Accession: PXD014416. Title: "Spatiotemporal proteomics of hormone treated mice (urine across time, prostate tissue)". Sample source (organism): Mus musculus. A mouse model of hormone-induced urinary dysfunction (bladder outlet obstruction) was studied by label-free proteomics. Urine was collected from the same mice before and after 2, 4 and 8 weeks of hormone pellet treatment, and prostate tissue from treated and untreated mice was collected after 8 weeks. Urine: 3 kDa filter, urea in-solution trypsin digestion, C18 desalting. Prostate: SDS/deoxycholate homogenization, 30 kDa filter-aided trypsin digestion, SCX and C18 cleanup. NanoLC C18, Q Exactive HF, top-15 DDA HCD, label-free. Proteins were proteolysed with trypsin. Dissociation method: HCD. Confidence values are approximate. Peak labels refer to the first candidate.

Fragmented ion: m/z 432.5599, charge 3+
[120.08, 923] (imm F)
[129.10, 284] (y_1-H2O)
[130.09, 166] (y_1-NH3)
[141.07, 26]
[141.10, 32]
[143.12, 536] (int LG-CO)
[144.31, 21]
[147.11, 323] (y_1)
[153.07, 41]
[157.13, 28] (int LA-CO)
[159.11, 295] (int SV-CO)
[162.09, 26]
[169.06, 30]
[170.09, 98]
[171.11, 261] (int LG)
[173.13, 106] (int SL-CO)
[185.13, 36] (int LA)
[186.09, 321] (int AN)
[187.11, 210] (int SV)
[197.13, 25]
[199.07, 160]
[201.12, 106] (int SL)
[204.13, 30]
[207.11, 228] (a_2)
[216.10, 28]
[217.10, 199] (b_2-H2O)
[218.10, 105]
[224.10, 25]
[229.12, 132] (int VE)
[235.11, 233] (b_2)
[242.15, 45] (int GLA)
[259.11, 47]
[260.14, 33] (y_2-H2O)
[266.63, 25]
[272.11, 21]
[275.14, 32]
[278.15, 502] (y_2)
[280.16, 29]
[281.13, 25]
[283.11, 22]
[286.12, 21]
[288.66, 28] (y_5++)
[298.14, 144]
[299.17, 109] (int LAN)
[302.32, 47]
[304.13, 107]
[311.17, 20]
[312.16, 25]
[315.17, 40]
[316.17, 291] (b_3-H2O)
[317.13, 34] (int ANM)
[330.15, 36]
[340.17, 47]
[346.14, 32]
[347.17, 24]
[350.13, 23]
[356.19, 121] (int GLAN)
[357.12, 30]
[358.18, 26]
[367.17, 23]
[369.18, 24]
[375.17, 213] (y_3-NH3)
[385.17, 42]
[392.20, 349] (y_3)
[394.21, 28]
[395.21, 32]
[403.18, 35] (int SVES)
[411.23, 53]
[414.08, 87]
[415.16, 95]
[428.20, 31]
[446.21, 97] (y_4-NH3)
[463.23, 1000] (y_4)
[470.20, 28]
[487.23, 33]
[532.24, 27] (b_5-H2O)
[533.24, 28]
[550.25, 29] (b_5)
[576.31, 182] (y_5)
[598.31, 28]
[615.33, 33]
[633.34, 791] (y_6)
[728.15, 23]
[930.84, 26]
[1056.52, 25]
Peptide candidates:
  FSVESLGLANMK (prob. 99%)
Chemical formula: C57H94N14O18S
Theoretical neutral mass: 1294.6591 Da
Precursor mass error: -1.0 ppm
Cleavages seen: 8 of 11
Organism: Mus musculus
Measured neutral mass: 1294.658 Da